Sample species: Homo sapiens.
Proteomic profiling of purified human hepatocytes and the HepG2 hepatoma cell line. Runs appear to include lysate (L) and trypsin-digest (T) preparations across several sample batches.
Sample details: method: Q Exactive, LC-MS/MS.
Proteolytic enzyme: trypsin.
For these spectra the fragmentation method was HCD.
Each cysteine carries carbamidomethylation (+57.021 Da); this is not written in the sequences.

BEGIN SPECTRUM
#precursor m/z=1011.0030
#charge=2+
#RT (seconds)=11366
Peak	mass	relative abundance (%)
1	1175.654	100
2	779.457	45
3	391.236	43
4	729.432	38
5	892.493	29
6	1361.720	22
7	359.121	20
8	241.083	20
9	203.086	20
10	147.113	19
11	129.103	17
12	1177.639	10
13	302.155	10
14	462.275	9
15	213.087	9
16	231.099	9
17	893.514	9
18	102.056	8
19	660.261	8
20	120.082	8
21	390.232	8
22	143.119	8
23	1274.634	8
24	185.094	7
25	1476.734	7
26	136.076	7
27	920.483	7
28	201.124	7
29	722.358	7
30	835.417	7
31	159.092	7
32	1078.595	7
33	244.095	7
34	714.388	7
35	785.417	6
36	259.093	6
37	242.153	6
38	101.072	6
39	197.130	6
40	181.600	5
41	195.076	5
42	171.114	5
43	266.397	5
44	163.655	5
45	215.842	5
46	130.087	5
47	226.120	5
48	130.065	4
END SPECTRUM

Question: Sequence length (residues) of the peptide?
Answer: Peptide length = 18 residues.

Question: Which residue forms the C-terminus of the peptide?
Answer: Lysine [K].

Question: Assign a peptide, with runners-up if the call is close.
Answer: MAVDQDWPSVYPVAAPFK
Confidence: 99%
Other possibilities: -

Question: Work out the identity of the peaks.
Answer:
1175.654  y11+
391.236  y3+
729.432  y7+
892.493  y8+
1361.720  y12+
359.121  int(DQD)
203.086  b2+
147.113  y1+
129.103  y1-H2O+
302.155  b3+
462.275  y4+
660.261  b6+
120.082  imm F
143.119  int(AV-CO)
185.094  int(PS)
1476.734  y13+
136.076  imm Y
159.092  imm W
1078.595  y10+
244.095  int(DQ)
242.153  int(VAA)
101.072  imm Q
197.130  int(PV)
171.114  int(AV)
130.087  y1-NH3+